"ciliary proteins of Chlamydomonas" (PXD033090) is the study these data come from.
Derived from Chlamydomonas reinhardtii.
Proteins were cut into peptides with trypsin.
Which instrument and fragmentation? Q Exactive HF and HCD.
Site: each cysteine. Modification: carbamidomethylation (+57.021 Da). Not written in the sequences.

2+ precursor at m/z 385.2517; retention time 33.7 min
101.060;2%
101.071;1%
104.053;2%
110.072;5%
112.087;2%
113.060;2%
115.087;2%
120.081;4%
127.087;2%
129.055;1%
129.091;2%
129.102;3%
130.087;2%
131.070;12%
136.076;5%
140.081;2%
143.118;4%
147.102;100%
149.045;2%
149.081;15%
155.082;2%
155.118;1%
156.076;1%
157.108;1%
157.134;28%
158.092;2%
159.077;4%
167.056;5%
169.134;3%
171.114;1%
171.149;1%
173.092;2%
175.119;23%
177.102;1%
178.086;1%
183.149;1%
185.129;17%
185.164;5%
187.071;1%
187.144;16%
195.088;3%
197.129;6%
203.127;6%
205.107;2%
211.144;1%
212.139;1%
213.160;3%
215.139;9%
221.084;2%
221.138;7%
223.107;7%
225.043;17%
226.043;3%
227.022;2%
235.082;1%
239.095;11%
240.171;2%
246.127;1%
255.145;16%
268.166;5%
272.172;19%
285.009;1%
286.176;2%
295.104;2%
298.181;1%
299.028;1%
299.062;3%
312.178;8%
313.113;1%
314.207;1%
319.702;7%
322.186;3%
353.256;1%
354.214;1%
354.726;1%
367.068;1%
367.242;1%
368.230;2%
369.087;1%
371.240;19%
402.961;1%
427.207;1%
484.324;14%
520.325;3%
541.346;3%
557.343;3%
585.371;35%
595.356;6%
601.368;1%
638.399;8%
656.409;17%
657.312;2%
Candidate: LATLVPR - confident, 99%
Chemical formula: C35H64N10O9 | Precursor error: +4.0 ppm | From protein: Phosphatase PP2A regulatory subunit A/Splicing factor 3B subunit 1-like HEAT repeat domain-containing protein (CHLRE_11g477300v5, A0A2K3D8G0) | Taxon: Chlamydomonas reinhardtii | Neutral mass: 768.489 Da | Order not fixed by the main ion series: none
Assignments:
y1 175.119
y2 272.172
y3 371.240
y4 484.324
y5 585.371
y6 656.409
b2 185.129
b3 286.176
y1-H2O 157.108
y1-NH3 158.092
y2-NH3 255.145
y3-NH3 354.214
y6-H2O 638.399
y6-H2O++ 319.702
b3-H2O 268.166
a2 157.134
internal-TLV 314.207
imm R-NH3 112.087